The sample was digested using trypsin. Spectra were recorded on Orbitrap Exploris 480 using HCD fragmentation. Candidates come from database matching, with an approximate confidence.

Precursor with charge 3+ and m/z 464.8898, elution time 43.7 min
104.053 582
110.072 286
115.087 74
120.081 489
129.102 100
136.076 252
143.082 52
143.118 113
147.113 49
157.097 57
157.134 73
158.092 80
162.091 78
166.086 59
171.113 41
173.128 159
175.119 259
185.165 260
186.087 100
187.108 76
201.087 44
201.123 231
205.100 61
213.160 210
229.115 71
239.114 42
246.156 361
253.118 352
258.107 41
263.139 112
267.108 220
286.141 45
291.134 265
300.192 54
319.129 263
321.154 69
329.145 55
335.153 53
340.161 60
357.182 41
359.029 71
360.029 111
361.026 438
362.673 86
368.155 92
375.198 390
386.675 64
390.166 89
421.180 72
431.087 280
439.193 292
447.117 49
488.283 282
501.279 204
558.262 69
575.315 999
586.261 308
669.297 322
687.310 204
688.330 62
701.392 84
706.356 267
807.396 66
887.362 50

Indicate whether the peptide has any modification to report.
No modification to report.

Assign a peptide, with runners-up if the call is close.
HETAFTMSIEAR
Confidence in the match: secure, 99%

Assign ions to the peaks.
104.053 -> imm(M); 110.072 -> imm(H); 120.081 -> imm(F); 158.092 -> y1-NH3; 173.128 -> internal SI-CO; 175.119 -> y1; 201.087 -> internal EA; 201.123 -> internal SI; 239.114 -> a2; 246.156 -> y2; 267.108 -> b2; 335.153 -> b6-H2O(2+); 340.161 -> a3; 368.155 -> b3; 375.198 -> y3; 421.180 -> b4-H2O; 439.193 -> b4; 488.283 -> y4; 575.315 -> y5; 586.261 -> b5; 669.297 -> b6-H2O; 687.310 -> b6; 706.356 -> y6; 807.396 -> y7